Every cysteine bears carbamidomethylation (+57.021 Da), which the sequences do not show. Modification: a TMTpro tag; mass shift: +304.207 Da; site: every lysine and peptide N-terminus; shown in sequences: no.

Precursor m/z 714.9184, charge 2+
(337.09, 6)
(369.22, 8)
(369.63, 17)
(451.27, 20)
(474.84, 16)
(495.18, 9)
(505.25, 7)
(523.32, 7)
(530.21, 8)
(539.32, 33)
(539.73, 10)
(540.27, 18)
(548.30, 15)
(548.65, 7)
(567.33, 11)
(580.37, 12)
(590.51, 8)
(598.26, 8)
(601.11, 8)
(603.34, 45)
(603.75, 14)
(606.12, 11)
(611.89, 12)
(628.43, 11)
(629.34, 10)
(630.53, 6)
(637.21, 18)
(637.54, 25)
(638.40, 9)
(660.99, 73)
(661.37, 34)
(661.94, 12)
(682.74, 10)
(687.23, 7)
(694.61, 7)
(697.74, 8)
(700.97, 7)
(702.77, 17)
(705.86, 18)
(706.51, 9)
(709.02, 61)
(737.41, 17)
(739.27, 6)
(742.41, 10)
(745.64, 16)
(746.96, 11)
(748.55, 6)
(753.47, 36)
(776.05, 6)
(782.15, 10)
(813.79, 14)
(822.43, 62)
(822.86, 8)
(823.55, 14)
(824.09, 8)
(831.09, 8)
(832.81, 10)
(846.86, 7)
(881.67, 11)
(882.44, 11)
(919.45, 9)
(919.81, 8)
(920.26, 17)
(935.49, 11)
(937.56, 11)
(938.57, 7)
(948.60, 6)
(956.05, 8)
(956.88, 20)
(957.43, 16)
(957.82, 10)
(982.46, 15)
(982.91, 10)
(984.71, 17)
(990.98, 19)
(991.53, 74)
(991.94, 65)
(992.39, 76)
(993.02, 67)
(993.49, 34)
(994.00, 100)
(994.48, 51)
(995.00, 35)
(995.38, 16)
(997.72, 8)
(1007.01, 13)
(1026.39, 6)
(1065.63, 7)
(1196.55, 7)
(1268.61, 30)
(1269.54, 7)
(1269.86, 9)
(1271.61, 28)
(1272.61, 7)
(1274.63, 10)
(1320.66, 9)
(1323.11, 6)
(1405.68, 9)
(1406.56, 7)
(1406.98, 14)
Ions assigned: 451.27 = y1 | 661.37 = y3 | 881.67 = y5 | 505.25 = y6++ | 548.30 = y2 or b2 | 705.86 = p-H2O++
Interpretation: DQGYLPK, probability 80%
Precursor neutral mass: 1427.822 Da

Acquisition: Taxon: Homo sapiens. Sample details: material: cultured cells; mixed conditions: mesothelioma patient-derived cell lines 7T, 8T, 13T and healthy primary control cells. Enzyme: trypsin. Which instrument and fragmentation? Orbitrap Fusion Lumos and CID. Fragment m/z values are accurate only to about 0.5.